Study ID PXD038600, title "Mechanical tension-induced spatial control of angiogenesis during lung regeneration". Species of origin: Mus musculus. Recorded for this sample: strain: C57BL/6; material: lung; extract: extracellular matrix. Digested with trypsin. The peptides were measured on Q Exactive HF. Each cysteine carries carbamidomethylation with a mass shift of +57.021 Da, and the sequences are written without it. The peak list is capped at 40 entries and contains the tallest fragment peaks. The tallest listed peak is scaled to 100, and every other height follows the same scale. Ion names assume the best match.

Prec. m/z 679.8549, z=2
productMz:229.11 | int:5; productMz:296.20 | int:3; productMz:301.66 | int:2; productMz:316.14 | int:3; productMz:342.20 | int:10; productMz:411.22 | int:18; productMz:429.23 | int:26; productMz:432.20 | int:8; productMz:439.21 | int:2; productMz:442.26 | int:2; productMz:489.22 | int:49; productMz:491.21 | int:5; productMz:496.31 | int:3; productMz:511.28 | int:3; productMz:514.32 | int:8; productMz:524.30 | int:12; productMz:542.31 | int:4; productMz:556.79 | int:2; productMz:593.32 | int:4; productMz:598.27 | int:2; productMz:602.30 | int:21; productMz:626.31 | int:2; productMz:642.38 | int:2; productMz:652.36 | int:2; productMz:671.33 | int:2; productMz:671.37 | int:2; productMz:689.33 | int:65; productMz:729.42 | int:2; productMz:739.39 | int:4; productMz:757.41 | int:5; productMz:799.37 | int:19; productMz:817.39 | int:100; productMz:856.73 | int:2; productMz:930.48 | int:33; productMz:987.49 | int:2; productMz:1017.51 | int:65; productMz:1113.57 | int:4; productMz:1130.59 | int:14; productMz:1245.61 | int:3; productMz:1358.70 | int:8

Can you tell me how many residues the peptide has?
12 amino acid residues.

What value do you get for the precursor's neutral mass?
A neutral mass of 1357.695 Da follows from (m/z − 1.00728) × 2.

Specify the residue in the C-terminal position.
Arginine [R].

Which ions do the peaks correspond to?
432.20 y3 | 489.22 y4 | 602.30 y5 | 689.33 y6 | 817.39 y7 | 930.48 y8 | 1017.51 y9 | 1130.59 y10 | 1245.61 y11 | 229.11 b2 | 342.20 b3 | 429.23 b4 | 542.31 b5 | 757.41 b7 | 671.33 y6-H2O | 799.37 y7-H2O | 1113.57 y10-NH3 | 556.79 y10-H2O^2 | 411.22 b4-H2O | 524.30 b5-H2O | 652.36 b6-H2O | 739.39 b7-H2O | 514.32 a5 | 1358.70 p | 442.26 internal ISIQ

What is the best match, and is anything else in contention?
LDISIQSLGPCR, confident